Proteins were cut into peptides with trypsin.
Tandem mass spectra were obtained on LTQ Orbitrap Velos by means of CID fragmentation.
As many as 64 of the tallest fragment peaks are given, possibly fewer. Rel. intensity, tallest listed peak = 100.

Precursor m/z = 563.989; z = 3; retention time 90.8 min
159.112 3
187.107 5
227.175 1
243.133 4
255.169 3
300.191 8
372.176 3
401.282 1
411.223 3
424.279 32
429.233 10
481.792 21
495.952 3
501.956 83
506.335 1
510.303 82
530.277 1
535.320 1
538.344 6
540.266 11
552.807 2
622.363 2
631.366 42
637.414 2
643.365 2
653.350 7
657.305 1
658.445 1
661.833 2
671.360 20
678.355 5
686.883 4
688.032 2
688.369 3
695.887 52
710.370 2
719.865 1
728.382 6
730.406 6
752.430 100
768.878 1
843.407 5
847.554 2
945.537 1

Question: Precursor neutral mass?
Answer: That works out to 1688.945 Da: (m/z − 1.00728) × 3.

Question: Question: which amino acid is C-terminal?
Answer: R (arginine).

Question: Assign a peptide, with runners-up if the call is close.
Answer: SVIEEIGDPLVHIIR
Confidence: almost certain

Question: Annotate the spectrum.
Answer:
538.344 → y4
637.414 → y5
847.554 → y7
424.279 → y7++
481.792 → y8++
510.303 → y9++
631.366 → y11++
695.887 → y12++
752.430 → y13++
501.956 → y13+++
187.107 → b2
300.191 → b3
429.233 → b4
671.360 → b6
728.382 → b7
843.407 → b8
622.363 → y11-H2O++
686.883 → y12-H2O++
411.223 → b4-H2O
540.266 → b5-H2O
653.350 → b6-H2O
710.370 → b7-H2O
159.112 → a2
643.365 → a6
227.175 → int. II
243.133 → int. IE
372.176 → int. IEE